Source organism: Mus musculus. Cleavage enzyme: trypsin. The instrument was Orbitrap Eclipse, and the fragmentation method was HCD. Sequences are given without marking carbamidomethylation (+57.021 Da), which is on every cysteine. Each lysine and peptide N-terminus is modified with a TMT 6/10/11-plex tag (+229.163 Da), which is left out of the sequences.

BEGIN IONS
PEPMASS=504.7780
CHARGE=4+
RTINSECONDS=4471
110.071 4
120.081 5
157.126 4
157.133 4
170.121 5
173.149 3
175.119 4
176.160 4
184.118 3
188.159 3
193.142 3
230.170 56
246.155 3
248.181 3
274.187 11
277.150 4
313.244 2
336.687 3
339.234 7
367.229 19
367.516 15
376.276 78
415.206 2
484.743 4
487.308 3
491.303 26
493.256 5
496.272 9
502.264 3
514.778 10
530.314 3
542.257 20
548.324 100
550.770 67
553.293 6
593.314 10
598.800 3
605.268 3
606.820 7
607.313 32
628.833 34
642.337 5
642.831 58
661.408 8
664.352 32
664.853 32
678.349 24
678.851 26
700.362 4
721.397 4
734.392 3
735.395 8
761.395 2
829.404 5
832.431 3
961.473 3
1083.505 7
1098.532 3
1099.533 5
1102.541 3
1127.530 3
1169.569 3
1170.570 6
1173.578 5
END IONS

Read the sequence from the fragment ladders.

Precursor at m/z 504.7780 and 4+, hence neutral mass 2015.083 Da.

In the y series, reading runs from the C-terminus and begins at water plus a proton (19.018):
y1 376.276: +357.258 = K(+229.16)
y2 491.303: +115.027 = D
y3 548.324: +57.021 = G
y4 661.408: +113.084 = L/I
From the last y ion to the whole peptide (MH+): 1354.68 = an unassigned stretch

b-ion ladder, read starting at the N-terminus, from a single proton (1.007):
b1 367.229: +366.222 = H with the terminal +229.16
b2 496.272: +129.043 = E
b3 553.293: +57.021 = G
b4 700.362: +147.069 = F
b5 829.404: +129.042 = E

From b 829.404, y 661.408 and the neutral mass: 526.29 = an unassigned stretch

These steps get as far as HEGFE[526.29]LGDK, leaving the gaps open. Each L may be isoleucine.

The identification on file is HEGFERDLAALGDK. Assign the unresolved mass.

RDLAA accounts for the 526.29 gap (calc. 526.286).
Total: 2015.084 Da calculated, 2015.083 Da from the precursor.

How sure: 99%
Annotated peaks: 110.07 = Imm-H, 120.08 = Imm-F, 184.12 = b1²⁺, 230.17 = whole tag, 246.16 = y2²⁺, 277.15 = b3²⁺, 339.23 = a1, 367.23 = b1, 367.52 = b7³⁺, 376.28 = y1, 415.21 = b5²⁺, 484.74 = b6-NH3²⁺, 491.30 = y2, 493.26 = b6²⁺, 496.27 = b2, 530.31 = y3-H2O, 542.26 = b7-NH3²⁺, 548.32 = y3, 550.77 = b7²⁺, 553.29 = b3, 598.80 = b8-NH3²⁺, 607.31 = b8²⁺, 642.83 = b9²⁺, 661.41 = y4, 678.35 = b10²⁺, 678.85 = b10²⁺+i, 700.36 = b4, 829.40 = b5, 1083.51 = b7-NH3